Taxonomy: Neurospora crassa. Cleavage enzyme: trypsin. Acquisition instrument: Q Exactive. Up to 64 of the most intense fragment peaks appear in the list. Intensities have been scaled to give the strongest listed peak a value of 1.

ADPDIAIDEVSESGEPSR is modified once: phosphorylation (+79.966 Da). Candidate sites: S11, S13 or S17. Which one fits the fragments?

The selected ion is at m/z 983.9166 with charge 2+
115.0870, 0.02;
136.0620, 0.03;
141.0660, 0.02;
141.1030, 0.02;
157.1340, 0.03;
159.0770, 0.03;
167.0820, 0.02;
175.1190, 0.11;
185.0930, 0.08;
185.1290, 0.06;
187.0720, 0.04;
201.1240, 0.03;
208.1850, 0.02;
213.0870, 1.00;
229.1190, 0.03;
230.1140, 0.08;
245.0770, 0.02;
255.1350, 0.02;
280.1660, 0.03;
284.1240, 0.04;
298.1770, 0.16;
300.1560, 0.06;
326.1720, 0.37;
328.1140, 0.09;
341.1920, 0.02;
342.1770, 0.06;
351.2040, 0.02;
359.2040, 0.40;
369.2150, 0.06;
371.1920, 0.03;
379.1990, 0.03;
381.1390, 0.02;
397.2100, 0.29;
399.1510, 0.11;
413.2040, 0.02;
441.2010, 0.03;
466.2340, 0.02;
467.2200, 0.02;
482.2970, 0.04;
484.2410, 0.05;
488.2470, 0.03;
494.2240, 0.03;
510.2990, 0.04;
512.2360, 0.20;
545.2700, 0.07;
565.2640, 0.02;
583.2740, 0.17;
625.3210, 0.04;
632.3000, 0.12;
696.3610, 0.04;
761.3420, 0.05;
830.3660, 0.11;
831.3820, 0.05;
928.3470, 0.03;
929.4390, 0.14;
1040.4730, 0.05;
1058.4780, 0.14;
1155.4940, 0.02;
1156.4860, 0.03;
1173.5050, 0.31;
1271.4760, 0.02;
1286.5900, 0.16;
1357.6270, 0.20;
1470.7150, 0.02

Modification site S11, peptide ADPDIAIDEVS(ph)ESGEPSR. Fits S11, not S13: y6 at 632.3000 and y7 at 761.3420. y3 at 359.2040, y5 at 545.2700 and y6 at 632.3000 can be explained by S11 but not by S17.

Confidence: 99%
Assigned peaks: 157.13 internal IA-CO | 159.08 a2 | 167.08 internal PS-H2O | 175.12 y1 | 185.09 internal PS | 185.13 internal IA | 187.07 b2 | 201.12 internal DI-CO | 213.09 internal DP | 229.12 internal DI | 245.08 internal DE | 284.12 b3 | 300.16 internal DIA | 326.17 internal PDI | 328.11 internal DPD | 341.19 y3-H2O | 342.18 y3-NH3 | 359.20 y3 | 381.14 b4-H2O | 397.21 internal PDIA | 399.15 b4 | 441.20 internal DPDI | 484.24 a5 | 488.25 y4 | 494.22 b5-H2O | 512.24 b5 | 545.27 y5 | 565.26 b6-H2O | 583.27 b6 | 625.32 internal PDIAID | 632.30 y6 | 696.36 b7 | 761.34 y7 | 830.37 y8-H3PO4 | 928.35 y8 | 929.44 y9-H3PO4 | 1058.48 y10-H3PO4 | 1173.51 y11-H3PO4 | 1271.48 y11 | 1286.59 y12-H3PO4 | 1357.63 y13-H3PO4 | 1470.72 y14-H3PO4